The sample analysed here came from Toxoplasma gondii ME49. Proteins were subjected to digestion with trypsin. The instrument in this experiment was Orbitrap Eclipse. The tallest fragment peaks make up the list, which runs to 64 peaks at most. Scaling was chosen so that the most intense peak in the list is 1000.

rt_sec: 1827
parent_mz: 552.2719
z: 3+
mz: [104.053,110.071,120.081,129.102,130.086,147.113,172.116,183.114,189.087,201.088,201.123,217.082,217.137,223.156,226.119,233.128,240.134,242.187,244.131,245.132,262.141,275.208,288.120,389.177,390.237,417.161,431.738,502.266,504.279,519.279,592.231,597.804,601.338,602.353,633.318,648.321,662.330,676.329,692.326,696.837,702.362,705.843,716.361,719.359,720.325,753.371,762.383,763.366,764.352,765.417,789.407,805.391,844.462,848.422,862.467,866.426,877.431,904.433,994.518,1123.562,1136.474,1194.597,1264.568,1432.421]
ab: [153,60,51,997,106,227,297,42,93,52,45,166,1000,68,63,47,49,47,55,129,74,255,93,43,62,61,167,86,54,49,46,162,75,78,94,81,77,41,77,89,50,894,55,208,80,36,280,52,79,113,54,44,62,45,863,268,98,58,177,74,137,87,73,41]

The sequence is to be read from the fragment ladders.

At charge 3+, a precursor m/z of 552.2719 gives a neutral mass of 1653.794 Da.

y ladder, read from the C-terminal end, beginning with water plus a proton (19.018):
y1 147.113: +128.095 = K
y2 275.208: +128.095 = K
y3 390.237: +115.029 = D
y4 519.279: +129.042 = E
y5 648.321: +129.042 = E
y6 719.359: +71.038 = A
y7 866.426: +147.067 = F
y8 994.518: +128.092 = K
y9 1123.562: +129.044 = E
y10 1194.597: +71.035 = A
MH+ minus the last y ion: 460.20 = a stretch of undetermined residues

The steps fix [gap 460.20]AEKFAEEDKK, where a mass stands for residues that they leave open.

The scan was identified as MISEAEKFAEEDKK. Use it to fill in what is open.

460.20 Da is MISE, whose residues add up to 460.199.
Total: 1653.792 Da calculated, 1653.794 Da from the precursor.

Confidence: 0.99
Matched peaks: 104.053: imm M; 120.081: imm F; 129.102: y1-H2O; 130.086: y1-NH3; 147.113: y1; 183.114: int. IS-H2O; 189.087: int. SE-CO; 201.088: int. EA; 201.123: int. IS; 217.082: int. SE; 217.137: a2; 244.131: int. DK; 245.132: b2; 275.208: y2; 288.120: int. SEA; 390.237: y3; 417.161: int. SEAE; 519.279: y4; 597.804: y10^2+; 648.321: y5; 662.330: y11^2+; 696.837: y12-H2O^2+; 705.843: y12^2+; 719.359: y6; 753.371: y13-H2O^2+; 762.383: y13^2+; 848.422: y7-H2O; 866.426: y7; 994.518: y8; 1123.562: y9; 1194.597: y10